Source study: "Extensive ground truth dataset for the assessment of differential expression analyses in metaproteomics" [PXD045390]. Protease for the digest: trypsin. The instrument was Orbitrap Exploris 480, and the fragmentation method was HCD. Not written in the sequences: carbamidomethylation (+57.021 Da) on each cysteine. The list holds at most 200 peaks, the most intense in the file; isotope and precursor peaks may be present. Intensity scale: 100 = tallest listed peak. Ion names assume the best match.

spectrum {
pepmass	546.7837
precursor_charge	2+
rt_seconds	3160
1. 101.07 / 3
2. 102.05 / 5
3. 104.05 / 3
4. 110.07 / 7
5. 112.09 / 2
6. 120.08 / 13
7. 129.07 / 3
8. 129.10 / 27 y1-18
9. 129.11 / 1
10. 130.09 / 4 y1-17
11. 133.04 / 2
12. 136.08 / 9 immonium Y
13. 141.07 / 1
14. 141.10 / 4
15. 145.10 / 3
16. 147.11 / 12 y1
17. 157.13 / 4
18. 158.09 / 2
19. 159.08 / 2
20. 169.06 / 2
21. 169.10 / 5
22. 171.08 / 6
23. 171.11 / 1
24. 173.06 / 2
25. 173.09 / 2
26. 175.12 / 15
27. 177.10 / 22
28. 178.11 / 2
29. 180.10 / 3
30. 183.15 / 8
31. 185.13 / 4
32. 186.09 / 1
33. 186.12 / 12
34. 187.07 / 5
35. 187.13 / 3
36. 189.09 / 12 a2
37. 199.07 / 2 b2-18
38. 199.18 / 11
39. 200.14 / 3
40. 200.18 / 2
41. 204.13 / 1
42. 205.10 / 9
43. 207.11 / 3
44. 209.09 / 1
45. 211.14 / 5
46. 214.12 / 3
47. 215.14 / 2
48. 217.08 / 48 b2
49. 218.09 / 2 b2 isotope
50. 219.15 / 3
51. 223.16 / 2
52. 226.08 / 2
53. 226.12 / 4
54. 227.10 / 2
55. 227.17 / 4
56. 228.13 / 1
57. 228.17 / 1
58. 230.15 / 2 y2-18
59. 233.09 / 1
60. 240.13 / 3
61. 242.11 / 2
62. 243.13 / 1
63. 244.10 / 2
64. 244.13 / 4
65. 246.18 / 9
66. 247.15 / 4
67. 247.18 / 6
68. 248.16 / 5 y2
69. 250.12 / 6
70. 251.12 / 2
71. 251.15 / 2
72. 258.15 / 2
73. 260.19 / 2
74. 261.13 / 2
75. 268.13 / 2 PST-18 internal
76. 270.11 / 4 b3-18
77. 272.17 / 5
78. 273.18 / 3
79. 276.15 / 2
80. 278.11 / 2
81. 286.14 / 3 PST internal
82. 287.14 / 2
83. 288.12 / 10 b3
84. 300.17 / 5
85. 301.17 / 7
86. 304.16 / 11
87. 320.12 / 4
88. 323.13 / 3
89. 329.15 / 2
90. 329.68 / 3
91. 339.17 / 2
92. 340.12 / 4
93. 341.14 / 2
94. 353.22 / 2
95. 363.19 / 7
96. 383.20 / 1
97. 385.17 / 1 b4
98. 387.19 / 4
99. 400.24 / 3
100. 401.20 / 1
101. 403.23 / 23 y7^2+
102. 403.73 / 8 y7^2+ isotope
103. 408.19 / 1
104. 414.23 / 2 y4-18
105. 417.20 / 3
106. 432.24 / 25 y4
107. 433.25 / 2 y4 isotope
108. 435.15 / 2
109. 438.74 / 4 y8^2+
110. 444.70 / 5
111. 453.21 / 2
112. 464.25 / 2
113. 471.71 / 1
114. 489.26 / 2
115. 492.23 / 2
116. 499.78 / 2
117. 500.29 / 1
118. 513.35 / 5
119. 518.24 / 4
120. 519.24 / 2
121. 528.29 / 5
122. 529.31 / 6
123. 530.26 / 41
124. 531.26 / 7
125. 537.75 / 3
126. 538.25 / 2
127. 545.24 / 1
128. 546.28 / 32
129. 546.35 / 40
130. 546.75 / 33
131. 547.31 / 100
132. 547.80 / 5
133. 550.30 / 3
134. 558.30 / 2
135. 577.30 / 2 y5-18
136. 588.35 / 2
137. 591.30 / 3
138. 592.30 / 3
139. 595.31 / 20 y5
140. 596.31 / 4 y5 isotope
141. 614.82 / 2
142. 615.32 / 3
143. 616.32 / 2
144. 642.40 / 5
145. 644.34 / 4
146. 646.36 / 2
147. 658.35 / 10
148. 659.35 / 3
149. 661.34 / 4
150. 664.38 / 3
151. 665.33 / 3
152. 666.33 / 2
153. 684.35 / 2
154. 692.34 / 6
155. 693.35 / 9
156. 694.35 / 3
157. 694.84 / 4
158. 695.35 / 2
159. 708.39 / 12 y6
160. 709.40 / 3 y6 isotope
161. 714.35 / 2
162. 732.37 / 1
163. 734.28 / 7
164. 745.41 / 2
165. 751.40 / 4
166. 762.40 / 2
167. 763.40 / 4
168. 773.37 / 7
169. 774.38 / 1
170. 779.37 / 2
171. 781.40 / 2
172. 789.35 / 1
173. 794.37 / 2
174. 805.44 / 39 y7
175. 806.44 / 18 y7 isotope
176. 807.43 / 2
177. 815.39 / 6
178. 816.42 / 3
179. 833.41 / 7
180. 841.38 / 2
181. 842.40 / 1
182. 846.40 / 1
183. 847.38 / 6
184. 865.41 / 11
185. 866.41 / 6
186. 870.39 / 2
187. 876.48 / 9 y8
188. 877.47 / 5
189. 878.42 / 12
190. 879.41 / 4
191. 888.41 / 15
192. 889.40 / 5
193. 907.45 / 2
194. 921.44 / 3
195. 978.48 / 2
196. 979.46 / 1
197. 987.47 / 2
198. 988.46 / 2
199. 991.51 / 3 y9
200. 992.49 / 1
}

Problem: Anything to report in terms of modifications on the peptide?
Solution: No modifications to list.

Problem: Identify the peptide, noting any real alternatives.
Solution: TDAPIYPSTK 0.99

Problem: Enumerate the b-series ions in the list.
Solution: b2, b3 and b4.

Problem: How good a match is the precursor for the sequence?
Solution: Theory gives m/z 546.7822; the error is then +2.7 ppm.

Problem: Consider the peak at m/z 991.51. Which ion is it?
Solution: m/z 991.51 is identified as y9, representing the last 9 residues (DAPIYPSTK), charge 1+.

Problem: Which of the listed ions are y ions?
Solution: y1, y2, y4, y5, y6, y7, y8 and y9.